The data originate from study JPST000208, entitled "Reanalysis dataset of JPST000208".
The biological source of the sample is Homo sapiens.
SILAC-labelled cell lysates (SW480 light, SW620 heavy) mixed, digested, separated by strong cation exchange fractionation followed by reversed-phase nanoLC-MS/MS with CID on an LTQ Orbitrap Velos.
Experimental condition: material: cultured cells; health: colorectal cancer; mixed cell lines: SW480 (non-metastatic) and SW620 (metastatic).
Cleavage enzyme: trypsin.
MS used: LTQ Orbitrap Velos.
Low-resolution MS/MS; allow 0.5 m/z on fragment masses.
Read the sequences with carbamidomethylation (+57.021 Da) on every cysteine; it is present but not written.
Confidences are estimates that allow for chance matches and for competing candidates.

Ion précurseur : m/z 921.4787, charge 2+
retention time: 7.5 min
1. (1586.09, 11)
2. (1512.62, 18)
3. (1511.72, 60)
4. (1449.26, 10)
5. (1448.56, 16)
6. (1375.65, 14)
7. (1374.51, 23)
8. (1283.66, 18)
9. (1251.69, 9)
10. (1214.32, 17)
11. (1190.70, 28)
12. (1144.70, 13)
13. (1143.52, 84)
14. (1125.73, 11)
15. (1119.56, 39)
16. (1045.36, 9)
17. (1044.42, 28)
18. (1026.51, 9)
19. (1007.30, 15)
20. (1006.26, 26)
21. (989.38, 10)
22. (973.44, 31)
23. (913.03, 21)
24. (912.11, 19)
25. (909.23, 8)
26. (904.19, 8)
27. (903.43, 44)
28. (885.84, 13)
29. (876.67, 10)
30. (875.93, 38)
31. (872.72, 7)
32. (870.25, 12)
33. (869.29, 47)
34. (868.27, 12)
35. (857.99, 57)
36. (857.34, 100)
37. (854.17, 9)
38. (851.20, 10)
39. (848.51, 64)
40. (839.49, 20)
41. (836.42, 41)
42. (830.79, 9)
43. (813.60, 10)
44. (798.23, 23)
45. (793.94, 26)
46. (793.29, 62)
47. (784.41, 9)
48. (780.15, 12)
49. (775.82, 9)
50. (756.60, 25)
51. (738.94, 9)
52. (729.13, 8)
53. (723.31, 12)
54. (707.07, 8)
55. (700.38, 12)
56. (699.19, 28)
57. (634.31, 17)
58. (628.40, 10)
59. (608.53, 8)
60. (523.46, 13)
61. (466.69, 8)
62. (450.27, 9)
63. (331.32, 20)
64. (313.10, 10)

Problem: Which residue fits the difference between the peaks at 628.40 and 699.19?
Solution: That is a gap of 70.79, so it matches alanine (A) (residue mass 71.04).

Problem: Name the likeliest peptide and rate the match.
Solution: KKHEEAIHAVACHPSK
Reliability: confident, 99%

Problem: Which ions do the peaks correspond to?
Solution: 313.10 is y3-H2O+; 331.32 is y3+; 628.40 is y5+; 634.31 is b5-H2O+; 699.19 is y6+; 700.38 is y6+ iso1; 723.31 is b6+; 793.29 is y14++; 798.23 is y7+; 836.42 is b7+; 848.51 is b15++ or y15-H2O++; 857.34 is y15++; 869.29 is y8+; 870.25 is y8+ iso1; 973.44 is b8+; 989.38 is y9-NH3+; 1006.26 is y9+; 1007.30 is y9+ iso1; 1026.51 is b9-H2O+; 1044.42 is b9+; 1045.36 is b9+ iso1; 1119.56 is y10+; 1143.52 is b10+; 1144.70 is b10+ iso1; 1190.70 is y11+; 1374.51 is b12+; 1375.65 is b12+ iso1; 1448.56 is y13+; 1511.72 is b13+; 1512.62 is b13+ iso1

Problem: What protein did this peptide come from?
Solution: Striatin-4 (STRN4, Q9NRL3), residues 722 to 737.

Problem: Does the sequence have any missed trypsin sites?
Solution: 2, on the C-terminal side of K1 and K2.

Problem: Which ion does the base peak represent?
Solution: Peak at m/z 857.34, assigned y15++: the last 15 residues (KHEEAIHAVACHPSK), charge 2+.

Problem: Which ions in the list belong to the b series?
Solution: b6, b7, b8, b9, b10, b12 and b13.